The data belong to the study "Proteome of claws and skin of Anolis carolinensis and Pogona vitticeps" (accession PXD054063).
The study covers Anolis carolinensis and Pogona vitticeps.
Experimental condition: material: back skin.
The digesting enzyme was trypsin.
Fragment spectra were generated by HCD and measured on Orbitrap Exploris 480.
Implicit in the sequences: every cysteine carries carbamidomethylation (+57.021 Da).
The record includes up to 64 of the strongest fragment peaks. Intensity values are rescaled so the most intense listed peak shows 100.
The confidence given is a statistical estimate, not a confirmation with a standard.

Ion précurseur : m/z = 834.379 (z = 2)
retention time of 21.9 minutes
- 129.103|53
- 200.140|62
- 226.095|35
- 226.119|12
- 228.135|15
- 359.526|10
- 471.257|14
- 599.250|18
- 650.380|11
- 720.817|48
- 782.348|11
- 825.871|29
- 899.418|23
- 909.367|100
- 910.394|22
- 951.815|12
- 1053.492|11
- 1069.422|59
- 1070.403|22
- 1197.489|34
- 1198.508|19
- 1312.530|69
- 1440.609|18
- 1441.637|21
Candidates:
- NIKDKCPCCYGPR (good)
Modified residues: only the fixed ones | Theoretical neutral mass: 1666.7378 Da | Share of listed intensity explained: 64% | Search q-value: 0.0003 | Precursor neutral mass: 1666.743 Da | Stretches of unproven order: N1-I2, P7-R13
Fragment ions:
- 200.140: a2
- 228.135: b2
- 471.257: b4
- 599.250: y9^2
- 720.817: y11^2
- 825.871: prec-17^2
- 909.367: y7
- 1069.422: y8
- 1197.489: y9
- 1312.530: y10
- 1440.609: y11